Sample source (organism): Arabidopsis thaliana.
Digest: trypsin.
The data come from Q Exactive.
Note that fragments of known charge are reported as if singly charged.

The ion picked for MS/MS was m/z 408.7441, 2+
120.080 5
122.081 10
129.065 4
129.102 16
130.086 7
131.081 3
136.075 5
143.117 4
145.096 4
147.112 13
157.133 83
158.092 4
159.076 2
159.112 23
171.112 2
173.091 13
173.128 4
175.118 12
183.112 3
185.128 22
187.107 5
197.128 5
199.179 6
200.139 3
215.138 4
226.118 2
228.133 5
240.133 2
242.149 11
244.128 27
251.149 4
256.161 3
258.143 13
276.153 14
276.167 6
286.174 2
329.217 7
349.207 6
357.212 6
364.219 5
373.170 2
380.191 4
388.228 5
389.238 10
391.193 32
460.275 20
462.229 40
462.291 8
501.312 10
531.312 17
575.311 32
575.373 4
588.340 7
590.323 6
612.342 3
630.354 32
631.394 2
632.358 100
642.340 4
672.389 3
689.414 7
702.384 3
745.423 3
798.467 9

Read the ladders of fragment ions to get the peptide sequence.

The precursor at m/z 408.7441 with charge 2+ has a neutral mass of 815.474 Da.

Here is the y series, read from the C-terminus and starting from water plus a proton (19.018):
y1 147.112: +128.094 = K
y2 276.153: +129.041 = E
y3 389.238: +113.085 = L/I
y4 460.275: +71.037 = A
y5 531.312: +71.037 = A
y6 632.358: +101.046 = T
From the final y ion to the full peptide (MH+): 184.12 = tentatively A + L/I, order unknown

b ions, from the N-terminus, starting at a proton (1.007):
b2 185.128: +184.121 = tentatively A + L/I, order unknown
b3 286.174: +101.046 = T
b4 357.212: +71.038 = A

Sequence with mass gaps: <184.121>TAALEK. Mass does not tell L from I, so L stands for either.

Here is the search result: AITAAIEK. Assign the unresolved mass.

The gap of 184.121 is AI, calculated 184.121.
The peptide's calculated mass is 815.475 Da.

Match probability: 99%
Marked peaks: y6+ (632.358), a2+ (157.133), int TAA (244.128), b2+ (185.128), y4+ (460.275), y5+ (531.312), y1-H2O+ (129.102), y2+ (276.153), int TA (173.091), y2-H2O+ (258.143), y1+ (147.112), y3+ (389.238), y1-NH3+ (130.086), a4+ (329.217), b4+ (357.212), y7-H2O++ (364.219), int IT-H2O (197.128), int TA-CO (145.096), int IT (215.138), int TAA-H2O (226.118), b3+ (286.174)